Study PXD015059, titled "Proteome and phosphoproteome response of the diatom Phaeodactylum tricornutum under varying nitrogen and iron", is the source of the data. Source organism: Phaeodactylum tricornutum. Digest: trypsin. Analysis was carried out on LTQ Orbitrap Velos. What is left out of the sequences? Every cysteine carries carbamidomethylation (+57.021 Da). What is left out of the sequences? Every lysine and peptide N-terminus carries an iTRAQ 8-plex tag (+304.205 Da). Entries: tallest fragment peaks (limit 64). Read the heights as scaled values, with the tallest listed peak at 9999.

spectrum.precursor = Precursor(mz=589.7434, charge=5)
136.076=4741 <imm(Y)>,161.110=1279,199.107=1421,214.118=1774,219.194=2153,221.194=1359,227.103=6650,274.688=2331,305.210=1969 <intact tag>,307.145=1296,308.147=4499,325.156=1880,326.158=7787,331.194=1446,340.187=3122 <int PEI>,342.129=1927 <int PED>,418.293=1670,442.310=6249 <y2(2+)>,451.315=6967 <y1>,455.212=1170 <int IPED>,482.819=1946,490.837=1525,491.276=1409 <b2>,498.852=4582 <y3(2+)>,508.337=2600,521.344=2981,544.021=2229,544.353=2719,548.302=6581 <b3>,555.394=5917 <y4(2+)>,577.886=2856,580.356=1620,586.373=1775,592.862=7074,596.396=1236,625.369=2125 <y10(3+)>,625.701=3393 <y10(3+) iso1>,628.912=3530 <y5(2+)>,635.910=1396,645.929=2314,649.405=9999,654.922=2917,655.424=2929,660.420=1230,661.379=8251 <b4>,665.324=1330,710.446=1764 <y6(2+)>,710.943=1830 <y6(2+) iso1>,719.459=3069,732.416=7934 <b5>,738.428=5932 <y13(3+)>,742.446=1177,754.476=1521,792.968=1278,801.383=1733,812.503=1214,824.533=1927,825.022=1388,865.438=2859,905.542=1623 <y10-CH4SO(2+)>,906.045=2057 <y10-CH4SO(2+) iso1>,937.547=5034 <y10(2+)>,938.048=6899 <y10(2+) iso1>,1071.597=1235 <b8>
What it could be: {"AN[Deamidated]GLAPEIPEDLYM[Oxidation]LIKK": "high, 98%"}
Modified residues: deamidation on N2 and oxidation on M14; Molecular formula: C113[13C]21H222N29[15N]3O38S; Explained intensity: 48%; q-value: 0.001; Protein match: Small ribosomal subunit protein uS15 N-terminal domain-containing protein (PTTT1_LOCUS1307, A0A8J9SX59); Protein positions: 77-94; Observed mass: 2943.681 Da; Residues whose order the peaks leave open: A1-N2, P6-I8, P9-L12